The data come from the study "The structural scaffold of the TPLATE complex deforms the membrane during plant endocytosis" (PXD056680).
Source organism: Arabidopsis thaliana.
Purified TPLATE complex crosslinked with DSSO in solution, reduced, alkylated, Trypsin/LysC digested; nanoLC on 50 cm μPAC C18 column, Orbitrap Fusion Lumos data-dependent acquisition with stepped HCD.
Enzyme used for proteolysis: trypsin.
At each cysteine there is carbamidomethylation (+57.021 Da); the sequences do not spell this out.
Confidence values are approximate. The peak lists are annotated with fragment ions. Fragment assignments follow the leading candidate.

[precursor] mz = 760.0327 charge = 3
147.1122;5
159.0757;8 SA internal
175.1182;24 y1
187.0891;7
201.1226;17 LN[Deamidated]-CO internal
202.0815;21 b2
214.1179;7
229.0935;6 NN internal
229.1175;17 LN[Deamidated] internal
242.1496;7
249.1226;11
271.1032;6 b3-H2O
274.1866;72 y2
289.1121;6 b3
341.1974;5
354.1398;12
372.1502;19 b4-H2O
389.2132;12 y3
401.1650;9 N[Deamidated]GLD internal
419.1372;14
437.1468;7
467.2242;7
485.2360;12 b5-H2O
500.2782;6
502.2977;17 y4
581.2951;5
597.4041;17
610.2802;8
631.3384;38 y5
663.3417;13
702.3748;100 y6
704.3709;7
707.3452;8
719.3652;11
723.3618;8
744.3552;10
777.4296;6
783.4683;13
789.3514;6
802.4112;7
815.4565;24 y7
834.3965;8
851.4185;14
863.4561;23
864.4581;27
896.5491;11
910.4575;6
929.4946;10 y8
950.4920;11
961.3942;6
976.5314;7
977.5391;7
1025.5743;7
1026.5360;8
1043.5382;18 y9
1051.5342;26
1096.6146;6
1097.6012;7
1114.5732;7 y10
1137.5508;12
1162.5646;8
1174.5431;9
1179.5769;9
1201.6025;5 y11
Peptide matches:
- SNSTLN[Deamidated]GLDSSSANNLAELDVR (90%)
Modifications: deamidation on N6
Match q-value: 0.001